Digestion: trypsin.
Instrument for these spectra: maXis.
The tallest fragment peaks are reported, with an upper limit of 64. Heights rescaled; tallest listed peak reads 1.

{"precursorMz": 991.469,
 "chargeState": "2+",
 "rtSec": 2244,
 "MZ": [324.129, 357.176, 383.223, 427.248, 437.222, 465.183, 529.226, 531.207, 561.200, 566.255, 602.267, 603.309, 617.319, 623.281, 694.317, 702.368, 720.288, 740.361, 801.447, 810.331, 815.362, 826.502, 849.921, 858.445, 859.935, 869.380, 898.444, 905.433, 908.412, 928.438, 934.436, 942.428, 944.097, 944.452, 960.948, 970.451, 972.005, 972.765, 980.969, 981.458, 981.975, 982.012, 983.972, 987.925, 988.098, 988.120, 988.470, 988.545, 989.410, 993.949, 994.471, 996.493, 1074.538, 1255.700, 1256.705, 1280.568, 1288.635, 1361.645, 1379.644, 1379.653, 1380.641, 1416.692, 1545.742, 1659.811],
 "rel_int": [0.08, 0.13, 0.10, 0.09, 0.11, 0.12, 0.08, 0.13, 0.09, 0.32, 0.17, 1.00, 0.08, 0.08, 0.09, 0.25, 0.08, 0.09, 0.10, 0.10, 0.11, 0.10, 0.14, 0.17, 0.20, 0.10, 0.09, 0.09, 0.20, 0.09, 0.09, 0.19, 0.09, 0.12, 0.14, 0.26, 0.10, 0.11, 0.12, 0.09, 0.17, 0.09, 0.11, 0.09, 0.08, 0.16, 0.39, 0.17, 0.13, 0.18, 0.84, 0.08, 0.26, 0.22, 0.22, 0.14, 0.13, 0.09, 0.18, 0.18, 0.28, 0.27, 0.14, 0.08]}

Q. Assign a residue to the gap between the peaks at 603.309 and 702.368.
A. The separation is 99.059, consistent with valine (V) at residue mass 99.068.

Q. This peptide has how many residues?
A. The peptide has 19 residues.

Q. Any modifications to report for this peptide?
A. The answer is no.

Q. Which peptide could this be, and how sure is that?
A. ADHLEGADVSADVVPTETR
Confidence: 90%
Other candidates: none close

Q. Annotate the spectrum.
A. 324.129 [b3], 437.222 [b4], 566.255 [b5], 603.309 [y5], 623.281 [b6], 694.317 [b7], 702.368 [y6], 801.447 [y7], 898.444 [y17^2+], 908.412 [b9], 1074.538 [y10], 1280.568 [b13], 1288.635 [y12], 1361.645 [b14-18], 1379.644 [b14], 1380.641 [b14 13C], 1416.692 [y14], 1545.742 [y15]

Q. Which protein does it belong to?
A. AT5G58210 protein (MCK7.8, Q8GWS7), residues 322 to 340 (shared; other genes: 3).